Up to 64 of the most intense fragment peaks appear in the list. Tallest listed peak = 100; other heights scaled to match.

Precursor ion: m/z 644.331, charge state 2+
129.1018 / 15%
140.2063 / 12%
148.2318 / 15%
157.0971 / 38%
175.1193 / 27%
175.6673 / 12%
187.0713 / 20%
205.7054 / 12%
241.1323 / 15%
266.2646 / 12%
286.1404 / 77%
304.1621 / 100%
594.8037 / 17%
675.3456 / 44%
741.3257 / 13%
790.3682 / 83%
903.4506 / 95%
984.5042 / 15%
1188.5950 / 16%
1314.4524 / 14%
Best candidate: VGEVLDQKDER
Match probability: 99%
Other possibilities: none in contention
PTMs: none
Formula: C53H90N16O21
Organism: Arabidopsis thaliana
Observed mass: 1286.647 Da
Marked peaks: 175.1193 -> y1 | 304.1621 -> y2 | 675.3456 -> y5 | 790.3682 -> y6 | 903.4506 -> y7 | 1188.5950 -> y10 | 594.8037 -> y10 2+ | 157.0971 -> b2 | 286.1404 -> b3 | 984.5042 -> b9 | 129.1018 -> a2 | 187.0713 -> internal GE

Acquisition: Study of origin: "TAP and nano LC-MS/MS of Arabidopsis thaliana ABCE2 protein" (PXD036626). Sample species: Arabidopsis thaliana. Tandem affinity purification of GSRhino-TAP-tagged ABCE2 from Arabidopsis cell suspension cultures, followed by nano LC-MS/MS, to identify ABCE2 interacting proteins involved in translation. The sample: material: cell suspension culture; treatment: bait: GSRhino-TAP-tagged ABCE2; extract: tandem affinity purification. The digest was prepared with trypsin. Mass spectrometer: Orbitrap Exploris 240.